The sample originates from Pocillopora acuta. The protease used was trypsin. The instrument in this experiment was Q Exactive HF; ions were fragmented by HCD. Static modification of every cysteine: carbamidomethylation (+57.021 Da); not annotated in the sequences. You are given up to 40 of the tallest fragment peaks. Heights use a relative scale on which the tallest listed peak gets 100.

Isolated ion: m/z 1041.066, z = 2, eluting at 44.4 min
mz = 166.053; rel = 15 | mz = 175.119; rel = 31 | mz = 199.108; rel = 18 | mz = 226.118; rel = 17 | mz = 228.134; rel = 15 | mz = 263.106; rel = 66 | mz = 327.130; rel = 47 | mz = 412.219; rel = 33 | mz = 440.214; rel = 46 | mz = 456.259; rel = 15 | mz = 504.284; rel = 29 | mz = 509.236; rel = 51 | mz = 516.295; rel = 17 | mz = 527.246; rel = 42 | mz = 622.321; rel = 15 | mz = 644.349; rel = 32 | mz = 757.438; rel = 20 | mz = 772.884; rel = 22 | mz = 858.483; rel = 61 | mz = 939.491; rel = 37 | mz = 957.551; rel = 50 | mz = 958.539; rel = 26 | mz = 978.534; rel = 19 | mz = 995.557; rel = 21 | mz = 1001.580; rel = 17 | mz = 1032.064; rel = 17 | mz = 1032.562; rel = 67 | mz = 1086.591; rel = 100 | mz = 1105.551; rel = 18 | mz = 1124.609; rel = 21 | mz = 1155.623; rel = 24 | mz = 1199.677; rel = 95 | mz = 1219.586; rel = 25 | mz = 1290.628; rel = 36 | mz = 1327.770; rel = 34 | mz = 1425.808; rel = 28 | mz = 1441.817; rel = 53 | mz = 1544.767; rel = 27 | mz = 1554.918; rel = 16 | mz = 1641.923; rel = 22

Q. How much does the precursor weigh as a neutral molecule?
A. Using (m/z − 1.00728) × 2, the mass is 2080.117 Da.

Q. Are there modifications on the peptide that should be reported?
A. Yes. Modification list: cyclisation to pyroglutamate on the N-terminus.

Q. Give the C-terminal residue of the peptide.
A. Arginine, written R.

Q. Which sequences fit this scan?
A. [-17.0265]-QTNLSLNKLEVTIQNLNR
Match confidence: 0.90

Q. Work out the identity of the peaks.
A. y1 = 175.119 | internal-NL = 228.134 | b3 = 327.130 | a4 = 412.219 | b4 = 440.214 | b5-H2O = 509.236 | y4 = 516.295 | b5 = 527.246 | b6-H2O = 622.321 | y5 = 644.349 | y6 = 757.438 | y7 = 858.483 | y8 = 957.551 | b9-NH3 = 978.534 | b9 = 995.557 | precursor-H2O++ = 1032.064 | precursor-NH3++ = 1032.562 | y9 = 1086.591 | b10 = 1124.609 | y10 = 1199.677 | y11 = 1327.770 | y12 = 1441.817 | y13 = 1554.918 | y14 = 1641.923

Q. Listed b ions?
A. b3, b4, b5, b9 and b10.

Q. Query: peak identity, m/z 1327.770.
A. m/z 1327.770 corresponds to y11, i.e. the last 11 residues (KLEVTIQNLNR), charge 1+.

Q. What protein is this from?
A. Uncharacterized protein (pdam_00001018, A0A3M6T619, Pocillopora damicornis), residues 1183 to 1200.